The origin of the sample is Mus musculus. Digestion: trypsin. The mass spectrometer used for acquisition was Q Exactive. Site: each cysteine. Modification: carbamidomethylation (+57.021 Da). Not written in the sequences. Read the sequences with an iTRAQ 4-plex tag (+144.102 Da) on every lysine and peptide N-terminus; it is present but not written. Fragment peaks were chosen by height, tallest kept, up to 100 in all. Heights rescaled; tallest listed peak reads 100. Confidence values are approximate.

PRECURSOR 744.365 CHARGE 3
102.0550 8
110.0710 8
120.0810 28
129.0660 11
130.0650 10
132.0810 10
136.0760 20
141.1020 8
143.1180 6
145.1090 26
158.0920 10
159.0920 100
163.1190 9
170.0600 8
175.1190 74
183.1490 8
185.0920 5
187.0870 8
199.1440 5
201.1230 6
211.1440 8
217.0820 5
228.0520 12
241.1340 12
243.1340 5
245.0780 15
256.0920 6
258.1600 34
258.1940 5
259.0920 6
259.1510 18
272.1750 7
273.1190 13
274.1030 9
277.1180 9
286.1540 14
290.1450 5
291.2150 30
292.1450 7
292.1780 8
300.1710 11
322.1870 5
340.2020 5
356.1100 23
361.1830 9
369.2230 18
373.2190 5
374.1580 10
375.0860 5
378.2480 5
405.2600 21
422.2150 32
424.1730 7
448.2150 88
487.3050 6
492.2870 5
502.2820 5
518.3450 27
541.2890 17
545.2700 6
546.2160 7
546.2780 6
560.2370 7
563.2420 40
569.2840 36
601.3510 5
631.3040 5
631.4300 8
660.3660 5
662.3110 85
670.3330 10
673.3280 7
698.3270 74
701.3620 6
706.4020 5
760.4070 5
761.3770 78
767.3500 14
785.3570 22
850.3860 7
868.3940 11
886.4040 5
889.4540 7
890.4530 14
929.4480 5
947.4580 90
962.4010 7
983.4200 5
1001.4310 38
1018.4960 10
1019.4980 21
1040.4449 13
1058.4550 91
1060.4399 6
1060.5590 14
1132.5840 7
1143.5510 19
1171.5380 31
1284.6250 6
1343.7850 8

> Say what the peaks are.
175.1190  y1
290.1450  y2
361.1830  y3
448.2150  y4
563.2420  y5
662.3110  y6
761.3770  y7
947.4580  y8
259.1510  b1
422.2150  b2
569.2840  b3
698.3270  b4
785.3570  b5
886.4040  b6
1001.4310  b7
1058.4550  b8
1171.5380  b9
1284.6250  b10
158.0920  y1-17
273.1190  y2-17
546.2160  y5-17
929.4480  y8-18
767.3500  b5-18
868.3940  b6-18
983.4200  b7-18
1040.4449  b8-18
541.2890  a3
670.3330  a4
1143.5510  a9
199.1440  internal VV
217.0820  internal ES
256.0920  internal TDG-18
258.1600  internal WV-28
272.1750  internal IW-28
274.1030  internal TDG
277.1180  internal FE
286.1540  internal WV
300.1710  internal IW
102.0550  imm E
120.0810  imm F
136.0760  imm Y
159.0920  imm W
145.1090  intact tag

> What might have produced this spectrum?
* NYFESTDGLIWVVDSADR [very strong]